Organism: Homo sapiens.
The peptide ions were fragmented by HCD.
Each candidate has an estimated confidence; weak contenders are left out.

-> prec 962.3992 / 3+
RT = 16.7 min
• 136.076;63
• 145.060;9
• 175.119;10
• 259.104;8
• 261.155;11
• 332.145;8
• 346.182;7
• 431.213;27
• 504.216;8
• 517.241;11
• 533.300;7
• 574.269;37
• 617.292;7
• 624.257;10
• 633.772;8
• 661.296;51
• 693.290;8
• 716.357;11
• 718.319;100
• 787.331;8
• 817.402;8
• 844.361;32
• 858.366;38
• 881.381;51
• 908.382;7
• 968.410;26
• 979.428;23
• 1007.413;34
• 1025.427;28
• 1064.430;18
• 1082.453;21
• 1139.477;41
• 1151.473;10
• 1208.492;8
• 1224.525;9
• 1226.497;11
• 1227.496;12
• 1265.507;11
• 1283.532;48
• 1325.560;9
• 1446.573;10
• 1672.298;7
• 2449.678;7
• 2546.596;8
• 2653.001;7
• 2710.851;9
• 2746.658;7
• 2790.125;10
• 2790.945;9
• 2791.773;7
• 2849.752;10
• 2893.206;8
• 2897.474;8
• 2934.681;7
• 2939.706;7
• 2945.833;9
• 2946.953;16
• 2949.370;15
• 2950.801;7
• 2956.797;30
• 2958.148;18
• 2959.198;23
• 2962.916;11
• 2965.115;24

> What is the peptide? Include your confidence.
{"SGGGSRGGGGGGYGSGGSSYGSGGGSYGSGGGGGGGR": "99%"}

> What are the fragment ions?
immonium Y (136.076); b2 (145.060); y1 (175.119); b4 (259.104); y4 (346.182); b13++ (504.216); y7 (517.241); y8 (574.269); b17-H2O++ (624.257); y9 (661.296); y10 (718.319); b11 (787.331); b12 (844.361); y11 (881.381); y12 (968.410); a13 (979.428); b13 (1007.413); y13 (1025.427); b14 (1064.430); y14 (1082.453); y15 (1139.477); b15 (1151.473); b16 (1208.492); y16 (1226.497); y16 iso1 (1227.496); b17 (1265.507); y17 (1283.532); y18 (1446.573)